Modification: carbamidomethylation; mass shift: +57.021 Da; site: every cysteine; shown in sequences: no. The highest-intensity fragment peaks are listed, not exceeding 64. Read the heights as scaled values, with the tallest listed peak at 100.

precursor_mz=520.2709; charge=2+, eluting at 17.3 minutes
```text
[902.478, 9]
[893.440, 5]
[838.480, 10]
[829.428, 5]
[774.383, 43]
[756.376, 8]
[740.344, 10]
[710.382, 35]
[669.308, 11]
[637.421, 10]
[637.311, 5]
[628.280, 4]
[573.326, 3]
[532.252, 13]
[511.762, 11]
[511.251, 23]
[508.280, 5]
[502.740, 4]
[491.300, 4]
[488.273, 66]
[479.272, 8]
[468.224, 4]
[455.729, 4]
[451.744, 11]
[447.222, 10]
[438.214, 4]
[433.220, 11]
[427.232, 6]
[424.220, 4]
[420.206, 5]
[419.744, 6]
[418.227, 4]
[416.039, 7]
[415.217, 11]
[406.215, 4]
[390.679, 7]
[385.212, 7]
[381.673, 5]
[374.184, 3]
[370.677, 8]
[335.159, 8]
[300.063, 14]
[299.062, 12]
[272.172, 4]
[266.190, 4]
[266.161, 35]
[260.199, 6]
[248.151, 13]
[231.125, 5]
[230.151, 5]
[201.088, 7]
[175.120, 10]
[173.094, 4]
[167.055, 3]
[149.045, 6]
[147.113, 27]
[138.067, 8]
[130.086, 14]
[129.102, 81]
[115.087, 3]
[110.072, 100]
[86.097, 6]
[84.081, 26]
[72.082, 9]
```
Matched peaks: y1 (147.113) | y2 (260.199) | y4 (508.280) | y5 (637.311) | y6 (774.383) | y7 (902.478) | y7^2+ (451.744) | b2 (266.161) | b6^2+ (390.679) | b7 (893.440) | b7^2+ (447.222) | y1-H2O (129.102) | y1-NH3 (130.086) | y5-CH4SO (573.326) | y6-CH4SO (710.382) | y6-H2O (756.376) | y7-CH4SO (838.480) | y7-CH4SO^2+ (419.744) | b2-H2O (248.151) | b3-H2O (385.212) | b6-H2O^2+ (381.673) | b7-CH4SO (829.428) | b7-H2O^2+ (438.214) | precursor-CH4SO^2+ (488.273) | precursor-NH3^2+ (511.762) | imm K-NH3 (84.081) | imm L/I (86.097) | imm H (110.072)
Top candidate: HKHEM[Oxidation]TLK (very high, 99%)
Formula: C44H74N14O13S
Calculated mass: 1038.5280 Da
Bond coverage: 6 of 7
Precursor neutral mass: 1038.527 Da
Residues whose order the peaks leave open: M5-T6

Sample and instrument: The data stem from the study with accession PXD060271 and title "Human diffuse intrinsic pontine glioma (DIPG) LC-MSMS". In terms of species, the sample is from Homo sapiens. Experimental condition: material: cells; extract: anti-Flag immunoprecipitation. Cleavage enzyme: trypsin. Data were collected with HCD fragmentation on Q Exactive HF.